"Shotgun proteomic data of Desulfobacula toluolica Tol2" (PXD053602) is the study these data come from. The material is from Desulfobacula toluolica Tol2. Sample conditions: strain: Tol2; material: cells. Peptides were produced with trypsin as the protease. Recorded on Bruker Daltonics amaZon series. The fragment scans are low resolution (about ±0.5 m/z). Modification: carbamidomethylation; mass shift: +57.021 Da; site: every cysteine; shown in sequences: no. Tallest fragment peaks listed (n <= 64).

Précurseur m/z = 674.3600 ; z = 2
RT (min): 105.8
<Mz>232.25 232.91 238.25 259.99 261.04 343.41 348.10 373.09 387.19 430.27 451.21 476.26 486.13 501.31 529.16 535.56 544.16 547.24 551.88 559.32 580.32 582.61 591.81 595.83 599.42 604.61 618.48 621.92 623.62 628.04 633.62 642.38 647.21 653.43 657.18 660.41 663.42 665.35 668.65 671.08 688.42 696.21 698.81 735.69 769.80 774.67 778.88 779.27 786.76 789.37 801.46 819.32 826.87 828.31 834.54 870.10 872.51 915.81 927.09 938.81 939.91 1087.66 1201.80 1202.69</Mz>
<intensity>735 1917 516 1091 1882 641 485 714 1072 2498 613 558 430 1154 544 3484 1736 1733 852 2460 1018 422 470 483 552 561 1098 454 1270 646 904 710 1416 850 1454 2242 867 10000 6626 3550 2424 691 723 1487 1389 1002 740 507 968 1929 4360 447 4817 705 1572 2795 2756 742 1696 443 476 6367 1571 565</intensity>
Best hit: IFSQALEEGIIK
Confidence: almost certain, 99%
Runners-up: nothing close
Mods: none; Elemental formula: C62H102N14O19; Monoisotopic mass: 1346.7446 Da; Precursor neutral mass: 1346.705 Da
Ions assigned: y4 (430.27), y5 (559.32), y6 (688.42), y7 (801.46), y8 (872.51), y10 (1087.66), b2 (261.04), b3 (348.10), b4 (476.26), b5 (547.24), b6 (660.41), b7 (789.37), b5-H2O (529.16), b6-H2O (642.38), parent-H2O²⁺ (665.35)